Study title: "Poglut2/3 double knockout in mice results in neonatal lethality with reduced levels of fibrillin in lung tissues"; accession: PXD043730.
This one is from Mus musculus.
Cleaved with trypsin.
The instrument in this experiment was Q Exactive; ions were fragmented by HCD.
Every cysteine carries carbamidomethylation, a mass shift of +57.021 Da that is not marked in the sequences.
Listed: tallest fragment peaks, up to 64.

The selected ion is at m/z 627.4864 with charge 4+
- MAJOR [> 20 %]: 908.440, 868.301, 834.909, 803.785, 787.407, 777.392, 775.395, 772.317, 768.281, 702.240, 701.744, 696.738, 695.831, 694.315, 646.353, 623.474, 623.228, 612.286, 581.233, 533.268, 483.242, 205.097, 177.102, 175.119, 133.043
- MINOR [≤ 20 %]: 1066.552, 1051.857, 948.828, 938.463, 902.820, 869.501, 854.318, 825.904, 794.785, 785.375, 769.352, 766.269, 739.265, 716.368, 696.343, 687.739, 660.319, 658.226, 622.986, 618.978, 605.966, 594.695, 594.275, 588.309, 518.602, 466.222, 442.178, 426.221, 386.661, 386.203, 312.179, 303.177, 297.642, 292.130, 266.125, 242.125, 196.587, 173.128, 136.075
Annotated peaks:
  133.043 C(cam) immonium
  175.119 y1
  177.102 a2
  205.097 b2
  242.125 y4++
  292.130 b3
  297.642 y5-H2O++
  312.179 y2
  386.661 y6++
  426.221 y3
  442.178 y7-H2O++
  483.242 y4
  594.275 y5-H2O
  612.286 y5
  622.986 parent-H2O++++
  623.228 parent-NH3++++
  623.474 parent-NH3++++ M+1
  739.265 y19+++
  768.281 y20+++
  772.317 y6
  794.785 y13-H2O++
  902.820 y16-NH3++
  1051.857 y18++
Top hit: GFSLDQSGASCEDVDECEGNHR with a calcium ion in place of two protons (+37.947 Da); the site is not settled 40% / another sequence or form 60%
Observed mass: 2505.916 Da